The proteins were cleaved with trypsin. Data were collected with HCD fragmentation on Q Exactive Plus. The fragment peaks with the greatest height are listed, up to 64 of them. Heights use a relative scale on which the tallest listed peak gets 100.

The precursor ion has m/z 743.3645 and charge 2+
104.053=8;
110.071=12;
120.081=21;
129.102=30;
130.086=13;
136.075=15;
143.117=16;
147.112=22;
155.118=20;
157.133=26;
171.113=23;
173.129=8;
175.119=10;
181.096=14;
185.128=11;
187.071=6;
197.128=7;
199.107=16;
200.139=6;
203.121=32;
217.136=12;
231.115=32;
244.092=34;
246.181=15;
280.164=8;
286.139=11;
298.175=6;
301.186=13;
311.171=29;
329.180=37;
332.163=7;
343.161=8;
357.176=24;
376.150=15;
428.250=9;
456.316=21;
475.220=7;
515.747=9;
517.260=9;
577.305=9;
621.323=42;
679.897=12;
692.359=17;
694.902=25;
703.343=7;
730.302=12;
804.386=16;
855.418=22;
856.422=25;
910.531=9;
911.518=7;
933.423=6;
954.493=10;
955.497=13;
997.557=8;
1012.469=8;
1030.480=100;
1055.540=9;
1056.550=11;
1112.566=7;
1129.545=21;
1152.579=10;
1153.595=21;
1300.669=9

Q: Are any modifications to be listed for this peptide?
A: Nope.

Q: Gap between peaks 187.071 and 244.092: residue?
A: The distance between the peaks is 57.021, which fits the residue mass of glycine (G), 57.021.

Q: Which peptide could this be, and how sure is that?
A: ADGIVPETWTDGPK
Posterior probability: 99%

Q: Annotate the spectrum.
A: 129.102 y1-H2O | 130.086 y1-NH3 | 147.112 y1 | 187.071 b2 | 244.092 b3 | 286.139 internal-DGI | 301.186 y3 | 329.180 a4 | 357.176 b4 | 515.747 y9++ | 517.260 y5 | 703.343 y6 | 730.302 internal-PETWTD | 804.386 y7 | 933.423 y8 | 1012.469 y9-H2O | 1030.480 y9 | 1129.545 y10

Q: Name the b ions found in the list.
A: b2, b3 and b4.

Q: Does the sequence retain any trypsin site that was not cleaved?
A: Missed sites: 0.

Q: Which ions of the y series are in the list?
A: y1, y3, y5, y6, y7, y8, y9 and y10.